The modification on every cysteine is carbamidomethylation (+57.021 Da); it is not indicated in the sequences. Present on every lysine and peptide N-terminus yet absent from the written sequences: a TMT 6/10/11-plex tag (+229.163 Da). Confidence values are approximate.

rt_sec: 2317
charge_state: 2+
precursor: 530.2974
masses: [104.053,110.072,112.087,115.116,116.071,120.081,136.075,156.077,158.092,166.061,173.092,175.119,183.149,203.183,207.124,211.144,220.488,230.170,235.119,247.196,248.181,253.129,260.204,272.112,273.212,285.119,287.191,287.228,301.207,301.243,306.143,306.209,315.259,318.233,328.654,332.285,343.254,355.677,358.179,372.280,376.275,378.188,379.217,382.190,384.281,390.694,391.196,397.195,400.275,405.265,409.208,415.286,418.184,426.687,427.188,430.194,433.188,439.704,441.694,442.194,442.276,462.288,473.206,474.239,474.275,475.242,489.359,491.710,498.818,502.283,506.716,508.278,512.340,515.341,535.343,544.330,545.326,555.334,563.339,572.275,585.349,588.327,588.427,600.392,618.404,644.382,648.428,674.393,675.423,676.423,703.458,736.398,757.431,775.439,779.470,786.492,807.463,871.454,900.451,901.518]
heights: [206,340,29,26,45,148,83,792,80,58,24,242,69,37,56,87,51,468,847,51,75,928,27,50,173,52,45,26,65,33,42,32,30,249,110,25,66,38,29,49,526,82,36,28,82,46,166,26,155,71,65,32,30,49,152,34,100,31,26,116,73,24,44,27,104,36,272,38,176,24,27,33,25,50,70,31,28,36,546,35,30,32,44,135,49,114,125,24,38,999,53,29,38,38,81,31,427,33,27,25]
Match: GLYLMPH
How sure: 95%
Modifications: only the fixed ones; Precursor mass error: +1.6 ppm; Share of listed intensity explained: 52%; Bond coverage: 6 of 6; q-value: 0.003; Organism: Oceanidesulfovibrio marinus; Termini: one end was not made by the enzyme; Residues the ladder does not order: none
What each peak is:
104.053 → immonium M
110.072 → immonium H
136.075 → immonium Y
156.077 → y1
230.170 → cleaved tag
235.119 → y2-H2O
253.129 → y2
287.191 → b1
372.280 → a2
400.275 → b2
535.343 → a3
545.326 → b3-H2O
563.339 → b3
648.428 → a4
676.423 → b4
779.470 → a5
807.463 → b5

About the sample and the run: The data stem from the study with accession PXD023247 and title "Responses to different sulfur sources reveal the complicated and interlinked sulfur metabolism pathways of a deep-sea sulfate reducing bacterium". Sample source (organism): Oceanidesulfovibrio marinus. Sample details: run type: fraction series; strain: CS1; material: cells. The peptides result from digestion with trypsin. Setup: Q Exactive Plus, HCD.